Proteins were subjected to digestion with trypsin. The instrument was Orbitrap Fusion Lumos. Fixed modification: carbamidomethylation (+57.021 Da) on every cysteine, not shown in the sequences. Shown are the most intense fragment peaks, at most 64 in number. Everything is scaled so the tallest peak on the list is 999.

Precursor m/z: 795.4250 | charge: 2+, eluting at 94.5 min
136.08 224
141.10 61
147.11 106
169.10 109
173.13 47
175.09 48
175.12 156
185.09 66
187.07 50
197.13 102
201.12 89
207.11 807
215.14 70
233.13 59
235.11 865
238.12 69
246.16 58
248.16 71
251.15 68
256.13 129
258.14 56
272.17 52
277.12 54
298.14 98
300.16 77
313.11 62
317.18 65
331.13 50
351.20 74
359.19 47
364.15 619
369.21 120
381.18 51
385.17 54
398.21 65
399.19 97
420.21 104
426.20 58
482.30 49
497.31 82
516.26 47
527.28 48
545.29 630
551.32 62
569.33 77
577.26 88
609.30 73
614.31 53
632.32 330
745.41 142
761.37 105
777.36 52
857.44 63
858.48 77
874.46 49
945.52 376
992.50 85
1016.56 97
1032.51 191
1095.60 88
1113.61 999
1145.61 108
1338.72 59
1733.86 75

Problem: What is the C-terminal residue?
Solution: Lysine, symbol K.

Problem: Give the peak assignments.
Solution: 147.11 (y(1)), 248.16 (y(2)), 545.29 (y(5)), 632.32 (y(6)), 745.41 (y(7)), 945.52 (y(9)), 1016.56 (y(10)), 1113.61 (y(11)), 235.11 (b(2)), 364.15 (b(3)), 359.19 (y(3)-18), 527.28 (y(5)-18), 614.31 (y(6)-18), 1095.60 (y(11)-18), 1338.72 (y(13)-17), 207.11 (a(2)), 141.10 (internal PA-28), 169.10 (internal PA), 173.13 (internal SL-28), 185.09 (internal SP), 201.12 (internal SL), 238.12 (internal PAS-18), 256.13 (internal PAS), 277.12 (internal FE), 298.14 (internal PAE), 369.21 (internal IPAS), 385.17 (internal SPAE), 399.19 (internal PAET), 482.30 (internal PASLL), 569.33 (internal PASLLS)

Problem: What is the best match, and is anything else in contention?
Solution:
#1 SFEIPASLLSPAETK (high, 99%)

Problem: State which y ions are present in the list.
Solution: y1, y2, y5, y6, y7, y9, y10 and y11.

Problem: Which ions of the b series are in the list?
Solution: b2 and b3.

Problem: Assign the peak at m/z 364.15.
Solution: The peak at m/z 364.15 is assigned to b(3), which represents the first 3 residues (SFE), charge 1+.

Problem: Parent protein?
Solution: FAD dependent oxidoreductase domain-containing protein (g.16465, A0A1B6EN87, Cuerna arida), residues 81 to 95 (shared; other genes: 1).